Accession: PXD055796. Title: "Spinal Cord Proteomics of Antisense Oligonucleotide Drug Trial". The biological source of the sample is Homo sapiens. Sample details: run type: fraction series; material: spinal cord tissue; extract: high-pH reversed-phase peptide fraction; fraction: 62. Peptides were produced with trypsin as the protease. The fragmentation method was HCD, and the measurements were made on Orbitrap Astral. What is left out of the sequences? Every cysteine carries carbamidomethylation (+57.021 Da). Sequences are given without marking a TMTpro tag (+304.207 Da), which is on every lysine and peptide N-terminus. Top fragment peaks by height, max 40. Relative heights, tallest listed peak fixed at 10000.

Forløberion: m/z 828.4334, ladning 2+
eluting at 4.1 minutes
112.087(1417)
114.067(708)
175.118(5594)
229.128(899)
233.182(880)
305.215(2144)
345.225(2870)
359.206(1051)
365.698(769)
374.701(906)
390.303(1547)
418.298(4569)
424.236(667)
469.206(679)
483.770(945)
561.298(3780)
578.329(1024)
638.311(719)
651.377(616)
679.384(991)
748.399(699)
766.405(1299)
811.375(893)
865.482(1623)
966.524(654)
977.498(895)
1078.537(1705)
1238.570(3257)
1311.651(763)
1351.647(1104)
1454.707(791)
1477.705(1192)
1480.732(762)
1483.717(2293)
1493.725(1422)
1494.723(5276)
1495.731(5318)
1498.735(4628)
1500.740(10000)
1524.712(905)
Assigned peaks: {"immonium R-NH3": 112.087, "y1": 175.118, "y2-NH3": 229.128, "whole tag": 305.215, "y3": 345.225, "a1": 390.303, "b1": 418.298, "y5": 561.298, "b2": 578.329, "a3": 651.377, "b3": 679.384, "b4-H2O": 748.399, "b4": 766.405, "b5": 865.482, "b6": 966.524, "y9": 977.498, "y10": 1078.537, "y11": 1238.570, "b9": 1311.651}
Possible sequences:
- LCTSVTESEVAR - confident, 99%
Explained intensity: 46% | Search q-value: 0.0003 | Species: Homo sapiens | Observed mass: 1654.852 Da